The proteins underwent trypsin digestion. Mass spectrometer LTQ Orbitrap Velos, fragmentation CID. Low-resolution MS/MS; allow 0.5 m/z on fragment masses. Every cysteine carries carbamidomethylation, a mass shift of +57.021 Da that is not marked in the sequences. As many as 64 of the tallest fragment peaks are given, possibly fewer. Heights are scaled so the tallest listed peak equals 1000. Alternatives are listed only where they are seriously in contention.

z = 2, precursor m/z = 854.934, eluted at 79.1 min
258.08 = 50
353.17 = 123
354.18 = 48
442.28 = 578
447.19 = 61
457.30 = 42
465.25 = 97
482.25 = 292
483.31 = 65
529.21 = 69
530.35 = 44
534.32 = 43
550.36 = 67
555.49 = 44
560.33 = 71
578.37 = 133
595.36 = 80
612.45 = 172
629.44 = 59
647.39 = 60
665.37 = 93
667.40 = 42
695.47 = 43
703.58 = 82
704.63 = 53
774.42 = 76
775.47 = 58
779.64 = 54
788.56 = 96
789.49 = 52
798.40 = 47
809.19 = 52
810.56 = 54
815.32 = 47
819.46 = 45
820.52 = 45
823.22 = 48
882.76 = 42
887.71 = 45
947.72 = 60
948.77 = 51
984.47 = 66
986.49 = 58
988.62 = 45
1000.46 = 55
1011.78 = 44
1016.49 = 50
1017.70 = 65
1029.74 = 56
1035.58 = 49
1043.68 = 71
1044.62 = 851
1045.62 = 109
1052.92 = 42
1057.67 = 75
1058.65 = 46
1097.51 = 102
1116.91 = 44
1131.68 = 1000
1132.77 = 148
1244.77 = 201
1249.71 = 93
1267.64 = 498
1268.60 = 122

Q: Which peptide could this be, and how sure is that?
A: TAEYISPDGYGIPGIR, probability 0.99

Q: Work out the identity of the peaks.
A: 442.28 [y4+]; 555.49 [y5+]; 612.45 [y6+]; 775.47 [y7+]; 1044.62 [y10+]; 1131.68 [y11+]; 1244.77 [y12+]; 465.25 [b4+]; 578.37 [b5+]; 665.37 [b6+]; 1097.51 [b10+]; 1267.64 [b12+]; 595.36 [y6-NH3+]; 447.19 [b4-H2O+]; 560.33 [b5-H2O+]; 647.39 [b6-H2O+]; 1249.71 [b12-H2O+]; 550.36 [a5+]; 1045.62 [y10+ iso1]; 1132.77 [y11+ iso1]; 1268.60 [b12+ iso1]

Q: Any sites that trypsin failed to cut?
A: None present.